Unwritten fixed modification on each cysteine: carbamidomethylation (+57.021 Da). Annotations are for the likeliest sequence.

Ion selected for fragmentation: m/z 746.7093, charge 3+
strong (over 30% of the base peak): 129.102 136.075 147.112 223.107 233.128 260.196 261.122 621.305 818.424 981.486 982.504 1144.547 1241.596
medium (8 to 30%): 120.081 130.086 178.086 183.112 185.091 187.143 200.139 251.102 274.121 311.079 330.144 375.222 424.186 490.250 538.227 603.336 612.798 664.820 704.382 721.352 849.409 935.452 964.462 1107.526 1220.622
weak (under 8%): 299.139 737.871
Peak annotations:
120.081 imm. F
129.102 y1-H2O
130.086 y1-NH3
147.112 y1
187.143 a2
721.352 y6
849.409 y7
964.462 b18-NH3++
Peptide matches:
  TLKPGTM[+15.9949]SPEAFLQEAQVM[+15.9949]K, probability 0.60
Measured neutral mass: 2237.106 Da

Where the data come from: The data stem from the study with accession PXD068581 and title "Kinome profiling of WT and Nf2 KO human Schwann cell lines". This sample is of Homo sapiens origin. Proteins were proteolysed with trypsin. Instrument used: Q Exactive HF. Fragmentation used: HCD.